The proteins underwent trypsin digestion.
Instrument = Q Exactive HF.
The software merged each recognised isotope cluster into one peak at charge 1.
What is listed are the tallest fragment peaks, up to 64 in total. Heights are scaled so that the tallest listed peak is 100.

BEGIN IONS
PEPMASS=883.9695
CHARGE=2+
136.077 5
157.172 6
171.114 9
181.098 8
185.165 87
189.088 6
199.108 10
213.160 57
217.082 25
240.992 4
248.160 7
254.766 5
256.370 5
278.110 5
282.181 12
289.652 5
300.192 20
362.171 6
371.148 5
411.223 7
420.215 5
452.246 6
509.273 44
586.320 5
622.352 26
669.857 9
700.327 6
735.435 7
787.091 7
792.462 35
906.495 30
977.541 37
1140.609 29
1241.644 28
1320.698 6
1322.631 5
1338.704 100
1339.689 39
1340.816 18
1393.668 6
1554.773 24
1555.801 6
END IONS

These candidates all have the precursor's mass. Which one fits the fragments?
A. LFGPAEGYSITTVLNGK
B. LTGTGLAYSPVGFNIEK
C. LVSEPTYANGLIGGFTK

(C)

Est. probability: 99%
Fragment ions: 248.16 [y2]; 452.25 [y4]; 509.27 [y5]; 622.35 [y6]; 735.44 [y7]; 792.46 [y8]; 906.50 [y9]; 977.54 [y10]; 1140.61 [y11]; 1241.64 [y12]; 1338.70 [y13]; 669.86 [y13(2+)]; 1554.77 [y15]; 213.16 [b2]; 300.19 [b3]; 1320.70 [y13-H2O]; 282.18 [b3-H2O]; 411.22 [b4-H2O]; 185.17 [a2]; 171.11 [internal-GL]; 181.10 [internal-PT-H2O]; 189.09 [internal-SE-CO]; 199.11 [internal-PT]; 217.08 [internal-SE]; 362.17 [internal-PTY]; 136.08 [immonium Y]